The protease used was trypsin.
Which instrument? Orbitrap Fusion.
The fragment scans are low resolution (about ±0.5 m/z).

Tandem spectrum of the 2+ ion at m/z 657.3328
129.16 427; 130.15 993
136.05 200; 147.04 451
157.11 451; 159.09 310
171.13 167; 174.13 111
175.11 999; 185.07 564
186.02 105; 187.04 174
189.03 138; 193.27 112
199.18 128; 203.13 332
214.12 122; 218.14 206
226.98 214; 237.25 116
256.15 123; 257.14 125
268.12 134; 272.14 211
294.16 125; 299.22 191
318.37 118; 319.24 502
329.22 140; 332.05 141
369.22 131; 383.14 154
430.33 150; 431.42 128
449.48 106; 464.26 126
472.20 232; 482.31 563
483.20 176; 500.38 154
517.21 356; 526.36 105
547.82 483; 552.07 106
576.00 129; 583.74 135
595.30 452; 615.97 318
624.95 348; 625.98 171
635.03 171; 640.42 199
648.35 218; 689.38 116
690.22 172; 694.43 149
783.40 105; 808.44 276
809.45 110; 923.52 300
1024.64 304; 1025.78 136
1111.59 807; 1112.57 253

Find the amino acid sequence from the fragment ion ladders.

From precursor m/z 657.3328 and charge 2+, the neutral mass comes to 1312.651 Da.

We read the y series from the C-terminus, starting from water plus a proton (19.018):
y1 147.04: +128.02 = K/Q
y2 218.14: +71.10 = A
y3 319.24: +101.10 = T
y4 482.31: +163.07 = Y
y5 595.30: +112.99 = L/I
y6 694.43: +99.13 = V
y7 808.44: +114.01 = N
y8 923.52: +115.08 = D
y9 1024.64: +101.12 = T
y10 1111.59: +86.95 = S
Mass difference, last y ion to MH+: 202.07 = perhaps A + M, or D + S, or T + T (order unknown)

Reading, N- to C-terminus: [202.07 Da]STDNVLYTA(K/Q) (unresolved stretches are given as masses). L = Leu or Ile.

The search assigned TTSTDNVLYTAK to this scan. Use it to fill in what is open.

202.07: TT, 202.095 by calculation
Whole peptide: calculated 1312.651 Da, measured 1312.651.

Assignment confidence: 0.99
Explained peaks:
129.16: y1-18
130.15: y1-17
136.05: immonium Y
147.04: y1
175.11: a2
185.07: b2-18
203.13: b2
218.14: y2
272.14: b3-18
319.24: y3
464.26: y4-18
482.31: y4
483.20: y4+i
595.30: y5
648.35: precursor-18^2
694.43: y6
808.44: y7
809.45: y7+i
923.52: y8
1024.64: y9
1025.78: y9+i
1111.59: y10
1112.57: y10+i